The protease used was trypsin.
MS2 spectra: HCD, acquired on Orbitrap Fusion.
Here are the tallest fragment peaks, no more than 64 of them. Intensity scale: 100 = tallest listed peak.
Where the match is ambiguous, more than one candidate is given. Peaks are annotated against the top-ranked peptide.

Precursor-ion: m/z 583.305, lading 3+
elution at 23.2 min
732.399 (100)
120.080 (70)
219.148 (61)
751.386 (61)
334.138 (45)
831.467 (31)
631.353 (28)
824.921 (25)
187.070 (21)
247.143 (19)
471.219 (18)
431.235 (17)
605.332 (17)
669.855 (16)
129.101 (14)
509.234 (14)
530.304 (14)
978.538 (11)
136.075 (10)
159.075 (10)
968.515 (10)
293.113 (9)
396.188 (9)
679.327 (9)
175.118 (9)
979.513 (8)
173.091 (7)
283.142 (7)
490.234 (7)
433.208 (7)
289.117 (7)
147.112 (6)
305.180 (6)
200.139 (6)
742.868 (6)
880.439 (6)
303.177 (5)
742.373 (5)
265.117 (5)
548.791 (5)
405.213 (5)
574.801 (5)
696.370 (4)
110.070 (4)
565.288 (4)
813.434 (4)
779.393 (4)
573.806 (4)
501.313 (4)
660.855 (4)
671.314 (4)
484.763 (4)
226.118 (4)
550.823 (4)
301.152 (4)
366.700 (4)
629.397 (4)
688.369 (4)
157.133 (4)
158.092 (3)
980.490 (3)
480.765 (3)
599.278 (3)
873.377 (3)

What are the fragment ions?
110.070 is imm. H | 120.080 is imm. F | 129.101 is y1-H2O | 136.075 is imm. Y | 147.112 is y1 | 159.075 is internal-GT | 219.148 is a2 | 247.143 is b2 | 265.117 is internal-YE-CO | 293.113 is internal-YE | 305.180 is y3 | 484.763 is y9^2 | 548.791 is y10^2 | 605.332 is y11^2 | 629.397 is y6 | 660.855 is y12-H2O^2 | 669.855 is y12^2 | 742.373 is b13-NH3^2 | 742.868 is y13-NH3^2 | 751.386 is y13^2 | 824.921 is y14^2 | 831.467 is y8 | 968.515 is y9

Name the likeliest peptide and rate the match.
* VFYELQHSDKPVGTK 99%
Likely co-fragmented peptide: GEFVTTVQQR, charge 2, m/z 582.80; its peaks: 175.118 is y1 | 187.070 is b2 | 303.177 is y2 | 334.138 is b3 | 431.235 is y3 | 433.208 is b4 | 530.304 is y4 | 631.353 is y5 | 732.399 is y6 | 978.538 is y8